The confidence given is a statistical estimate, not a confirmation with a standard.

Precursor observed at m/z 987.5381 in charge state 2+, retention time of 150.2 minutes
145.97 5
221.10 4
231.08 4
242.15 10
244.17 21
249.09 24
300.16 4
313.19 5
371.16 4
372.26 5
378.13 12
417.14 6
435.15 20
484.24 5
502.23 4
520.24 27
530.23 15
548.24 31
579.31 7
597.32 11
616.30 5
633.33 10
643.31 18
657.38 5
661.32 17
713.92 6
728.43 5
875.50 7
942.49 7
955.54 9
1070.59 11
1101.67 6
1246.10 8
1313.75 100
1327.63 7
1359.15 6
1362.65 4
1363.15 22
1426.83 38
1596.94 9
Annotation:
  244.17 y2 +PK
  372.26 y3 +K
  728.43 y6 +NEL
  875.50 y7 +F
  1101.67 y9 +IL
  1313.75 y11 +PD
  657.38 y11++
  1426.83 y12 +L
  713.92 y12++
  1596.94 y14 +GI
  249.09 b2 +M(ox)T
  378.13 b3 +E
  435.15 b4 +G
  548.24 b5 +I
  661.32 b6 +L
  231.08 b2-H2O
  371.16 b4-CH4SO
  417.14 b4-H2O
  484.24 b5-CH4SO
  530.23 b5-H2O
  597.32 b6-CH4SO
  643.31 b6-H2O
  221.10 a2
  520.24 a5
  633.33 a6
  955.54 precursor-CH4SO++
  300.16 int(EGI)
Leading candidate: M(ox)TEGILPDILFNELKPK
Confidence in the match: 99%
Elemental formula: C90H148N20O27S; Explained intensity: 81%; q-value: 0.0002; Precursor neutral mass: 1973.062 Da; Stretches of unproven order: M1-T2, P7-D8, N12-L14, P16-K17

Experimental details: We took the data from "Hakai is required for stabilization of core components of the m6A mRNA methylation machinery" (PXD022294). Species sampled: Drosophila melanogaster. Experimental condition: strain: S2R+; material: cells; silac mix: Hakai knockdown (heavy) vs lacZ control knockdown (light), forward. Enzyme used for proteolysis: trypsin. Note that the data were acquired on Q Exactive Plus with HCD fragmentation.